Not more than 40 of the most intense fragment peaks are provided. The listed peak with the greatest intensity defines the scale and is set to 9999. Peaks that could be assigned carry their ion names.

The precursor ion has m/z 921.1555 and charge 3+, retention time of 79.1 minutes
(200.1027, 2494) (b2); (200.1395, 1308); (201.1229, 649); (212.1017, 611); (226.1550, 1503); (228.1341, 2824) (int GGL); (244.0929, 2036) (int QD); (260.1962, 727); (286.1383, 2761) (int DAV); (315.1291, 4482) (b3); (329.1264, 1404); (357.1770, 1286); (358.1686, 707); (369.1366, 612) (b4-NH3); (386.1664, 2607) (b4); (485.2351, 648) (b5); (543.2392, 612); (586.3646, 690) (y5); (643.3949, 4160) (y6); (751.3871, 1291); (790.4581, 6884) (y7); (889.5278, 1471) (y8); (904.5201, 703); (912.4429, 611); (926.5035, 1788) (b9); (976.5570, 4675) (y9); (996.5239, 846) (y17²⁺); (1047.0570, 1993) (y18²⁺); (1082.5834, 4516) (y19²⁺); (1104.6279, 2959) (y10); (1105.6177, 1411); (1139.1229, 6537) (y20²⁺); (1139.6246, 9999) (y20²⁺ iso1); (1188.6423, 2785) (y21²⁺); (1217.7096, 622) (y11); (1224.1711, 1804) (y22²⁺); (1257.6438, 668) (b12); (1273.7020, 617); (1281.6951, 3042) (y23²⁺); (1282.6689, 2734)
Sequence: AQDAVLATRPFSE[+57.0215]TLQSVFGGLIQR
Estimated probability: 70%

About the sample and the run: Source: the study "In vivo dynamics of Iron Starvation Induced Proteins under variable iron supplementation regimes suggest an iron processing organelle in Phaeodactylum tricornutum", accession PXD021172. Organism(s): Phaeodactylum tricornutum. Sample details: material: cells. Proteins were cut into peptides with trypsin. Spectra were acquired on Q Exactive Plus.